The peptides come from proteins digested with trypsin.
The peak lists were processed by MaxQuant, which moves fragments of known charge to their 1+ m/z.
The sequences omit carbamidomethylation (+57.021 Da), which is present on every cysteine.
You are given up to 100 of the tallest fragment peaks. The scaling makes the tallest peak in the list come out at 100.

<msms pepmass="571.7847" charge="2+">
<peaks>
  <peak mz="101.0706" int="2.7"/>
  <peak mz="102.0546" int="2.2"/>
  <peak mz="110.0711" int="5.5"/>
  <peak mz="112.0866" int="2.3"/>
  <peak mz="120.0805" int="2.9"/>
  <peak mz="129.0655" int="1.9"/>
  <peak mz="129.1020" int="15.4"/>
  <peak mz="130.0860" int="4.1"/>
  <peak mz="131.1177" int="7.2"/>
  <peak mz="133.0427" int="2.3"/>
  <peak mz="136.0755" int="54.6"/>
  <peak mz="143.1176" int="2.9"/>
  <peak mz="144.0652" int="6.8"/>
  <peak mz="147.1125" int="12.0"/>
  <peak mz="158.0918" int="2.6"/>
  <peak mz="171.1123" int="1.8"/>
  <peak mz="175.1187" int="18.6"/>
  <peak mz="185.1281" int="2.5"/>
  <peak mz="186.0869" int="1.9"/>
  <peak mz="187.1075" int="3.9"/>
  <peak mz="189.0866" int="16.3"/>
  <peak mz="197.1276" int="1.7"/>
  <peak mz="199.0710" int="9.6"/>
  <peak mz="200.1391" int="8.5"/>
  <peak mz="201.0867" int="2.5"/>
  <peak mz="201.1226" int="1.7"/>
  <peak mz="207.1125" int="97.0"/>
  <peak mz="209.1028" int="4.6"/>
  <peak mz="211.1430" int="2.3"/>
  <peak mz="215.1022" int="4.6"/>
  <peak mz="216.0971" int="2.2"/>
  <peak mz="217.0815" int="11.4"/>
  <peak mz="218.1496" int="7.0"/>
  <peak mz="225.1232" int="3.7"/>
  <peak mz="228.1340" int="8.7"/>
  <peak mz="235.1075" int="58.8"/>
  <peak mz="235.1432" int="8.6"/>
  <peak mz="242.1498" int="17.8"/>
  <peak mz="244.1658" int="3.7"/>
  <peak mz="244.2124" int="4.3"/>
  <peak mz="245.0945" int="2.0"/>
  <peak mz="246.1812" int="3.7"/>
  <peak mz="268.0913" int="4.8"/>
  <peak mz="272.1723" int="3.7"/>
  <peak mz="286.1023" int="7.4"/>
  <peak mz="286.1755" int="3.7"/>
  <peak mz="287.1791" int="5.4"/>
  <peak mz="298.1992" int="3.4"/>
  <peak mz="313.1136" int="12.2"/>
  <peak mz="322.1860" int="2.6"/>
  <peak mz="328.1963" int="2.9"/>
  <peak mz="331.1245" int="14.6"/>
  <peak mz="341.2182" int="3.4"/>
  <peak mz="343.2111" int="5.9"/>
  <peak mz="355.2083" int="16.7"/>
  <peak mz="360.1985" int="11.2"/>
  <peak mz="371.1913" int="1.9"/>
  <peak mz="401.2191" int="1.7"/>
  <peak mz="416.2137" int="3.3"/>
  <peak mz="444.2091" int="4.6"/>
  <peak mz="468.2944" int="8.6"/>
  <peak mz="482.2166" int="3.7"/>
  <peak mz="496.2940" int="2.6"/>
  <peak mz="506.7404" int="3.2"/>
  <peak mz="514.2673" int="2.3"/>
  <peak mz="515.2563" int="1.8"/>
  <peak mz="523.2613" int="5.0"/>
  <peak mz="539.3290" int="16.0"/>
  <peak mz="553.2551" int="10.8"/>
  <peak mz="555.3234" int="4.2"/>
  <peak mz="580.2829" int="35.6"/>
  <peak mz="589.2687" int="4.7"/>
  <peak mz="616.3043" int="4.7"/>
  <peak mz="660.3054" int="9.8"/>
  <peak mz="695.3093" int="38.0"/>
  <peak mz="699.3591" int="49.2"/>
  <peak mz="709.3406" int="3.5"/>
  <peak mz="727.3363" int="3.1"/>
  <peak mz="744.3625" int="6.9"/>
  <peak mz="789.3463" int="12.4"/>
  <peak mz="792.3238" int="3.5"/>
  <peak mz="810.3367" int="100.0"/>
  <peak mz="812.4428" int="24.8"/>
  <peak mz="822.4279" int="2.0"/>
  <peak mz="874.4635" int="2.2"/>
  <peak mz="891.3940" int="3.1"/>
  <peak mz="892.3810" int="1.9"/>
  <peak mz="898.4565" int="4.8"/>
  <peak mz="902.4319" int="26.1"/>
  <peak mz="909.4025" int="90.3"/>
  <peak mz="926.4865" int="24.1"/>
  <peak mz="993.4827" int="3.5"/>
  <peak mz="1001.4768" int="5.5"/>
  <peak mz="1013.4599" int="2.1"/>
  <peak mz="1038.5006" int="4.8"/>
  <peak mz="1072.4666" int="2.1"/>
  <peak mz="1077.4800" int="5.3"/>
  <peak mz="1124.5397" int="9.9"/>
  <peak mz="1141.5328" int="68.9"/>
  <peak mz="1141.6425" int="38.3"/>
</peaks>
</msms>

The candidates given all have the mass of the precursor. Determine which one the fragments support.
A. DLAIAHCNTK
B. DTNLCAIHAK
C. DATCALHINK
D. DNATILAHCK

The peptide is DTNLCAIHAK (B). b and y ions that find a matching peak: 2 for A, 12 for B, 2 for C and 5 for D.

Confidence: 0.99
Explained peaks:
110.0711: immonium H
129.1020: y1-H2O
130.0860: y1-NH3
133.0427: immonium C(cam)
147.1125: y1
189.0866: a2
199.0710: b2-H2O
200.1391: y2-H2O
201.1226: y2-NH3
217.0815: b2
218.1496: y2
313.1136: b3-H2O
322.1860: int(AIH)
331.1245: b3
355.2083: y3
416.2137: a4
444.2091: b4
468.2944: y4
482.2166: int(CAIH)
514.2673: y9²⁺
539.3290: y5
699.3591: y6
812.4428: y7
926.4865: y8